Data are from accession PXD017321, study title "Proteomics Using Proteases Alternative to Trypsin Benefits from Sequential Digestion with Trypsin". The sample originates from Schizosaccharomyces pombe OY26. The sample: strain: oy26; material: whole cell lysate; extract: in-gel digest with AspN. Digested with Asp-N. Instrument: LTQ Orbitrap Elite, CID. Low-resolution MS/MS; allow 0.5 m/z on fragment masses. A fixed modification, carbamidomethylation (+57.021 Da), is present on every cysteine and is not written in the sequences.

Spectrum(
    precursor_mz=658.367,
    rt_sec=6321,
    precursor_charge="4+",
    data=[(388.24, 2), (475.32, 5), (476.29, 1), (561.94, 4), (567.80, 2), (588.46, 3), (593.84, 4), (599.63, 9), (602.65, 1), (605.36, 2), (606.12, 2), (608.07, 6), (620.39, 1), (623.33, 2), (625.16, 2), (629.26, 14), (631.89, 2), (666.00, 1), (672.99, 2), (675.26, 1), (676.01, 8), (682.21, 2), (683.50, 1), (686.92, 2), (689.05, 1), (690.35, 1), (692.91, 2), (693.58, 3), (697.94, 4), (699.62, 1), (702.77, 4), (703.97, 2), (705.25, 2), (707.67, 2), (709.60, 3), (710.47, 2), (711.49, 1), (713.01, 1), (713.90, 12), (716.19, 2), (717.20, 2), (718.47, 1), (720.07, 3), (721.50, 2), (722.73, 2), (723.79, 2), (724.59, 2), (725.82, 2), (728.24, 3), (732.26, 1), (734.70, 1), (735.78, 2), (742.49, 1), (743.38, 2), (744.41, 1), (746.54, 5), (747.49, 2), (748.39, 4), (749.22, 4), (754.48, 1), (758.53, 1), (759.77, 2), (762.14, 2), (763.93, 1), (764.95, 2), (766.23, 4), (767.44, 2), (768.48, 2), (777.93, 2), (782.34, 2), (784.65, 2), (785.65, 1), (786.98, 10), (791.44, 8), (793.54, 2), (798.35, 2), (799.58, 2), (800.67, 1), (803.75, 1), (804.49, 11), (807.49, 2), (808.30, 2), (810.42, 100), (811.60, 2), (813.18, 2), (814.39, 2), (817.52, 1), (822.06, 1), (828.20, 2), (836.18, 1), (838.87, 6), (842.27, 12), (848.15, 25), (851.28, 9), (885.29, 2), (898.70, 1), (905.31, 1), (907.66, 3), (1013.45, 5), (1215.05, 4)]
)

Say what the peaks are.
475.32 (y5), 588.46 (y6 +I), 746.54 (y8 +AS), 851.28 (b16^2), 629.26 (b18^3 +IA), 791.44 (b23^3), 810.42 (b24^3 +G), 848.15 (b25^3 +L), 804.49 (b24-H2O^3 or b24-NH3^3), 476.29 (y5 iso1), 747.49 (y8 iso1)

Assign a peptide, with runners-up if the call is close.
DGKVIKGTSWETTPISIAASISKGLA
Probability: 99%

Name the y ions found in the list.
y5, y6 and y8.